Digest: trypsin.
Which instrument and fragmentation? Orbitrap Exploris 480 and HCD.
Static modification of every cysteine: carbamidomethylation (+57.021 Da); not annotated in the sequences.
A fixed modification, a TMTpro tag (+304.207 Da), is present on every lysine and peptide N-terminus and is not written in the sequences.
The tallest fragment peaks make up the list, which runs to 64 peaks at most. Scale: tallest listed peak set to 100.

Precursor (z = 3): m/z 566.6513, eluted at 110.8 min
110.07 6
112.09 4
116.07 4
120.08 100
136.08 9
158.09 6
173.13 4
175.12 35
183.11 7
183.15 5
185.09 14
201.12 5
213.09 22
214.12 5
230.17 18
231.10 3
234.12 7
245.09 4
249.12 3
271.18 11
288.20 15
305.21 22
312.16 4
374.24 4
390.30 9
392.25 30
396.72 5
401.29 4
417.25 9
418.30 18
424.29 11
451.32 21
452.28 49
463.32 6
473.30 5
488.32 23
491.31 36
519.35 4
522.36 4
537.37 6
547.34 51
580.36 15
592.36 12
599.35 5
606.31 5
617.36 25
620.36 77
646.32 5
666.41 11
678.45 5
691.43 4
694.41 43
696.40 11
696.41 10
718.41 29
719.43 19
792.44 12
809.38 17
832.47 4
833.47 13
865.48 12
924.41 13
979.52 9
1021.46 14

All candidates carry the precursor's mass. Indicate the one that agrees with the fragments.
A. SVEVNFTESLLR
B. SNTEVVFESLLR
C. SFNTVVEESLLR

A fits best. Ion types: b and y; matched: 13 for A, 6 for B and 6 for C.

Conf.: 99%
Identified fragments: 120.08 immonium F | 620.36 b3 | 491.31 b2 | 175.12 y1 | 392.25 b1 | 718.41 y6 | 617.36 y5 | 488.32 y4 | 305.21 tag ion | 213.09 TE-18 internal | 719.43 b4 | 288.20 y2 | 833.47 b5 | 592.36 a3 | 865.48 y7 | 271.18 y2-17 | 979.52 y8 | 183.11 SL-18 internal | 158.09 y1-17 | 463.32 a2 | 214.12 VN internal | 201.12 SL internal | 473.30 b2-18 | 599.35 y5-18 | 112.09 immonium R-17 | 691.43 a4 | 173.13 SL-28 internal | 401.29 y3 | 231.10 TE internal | 249.12 FT internal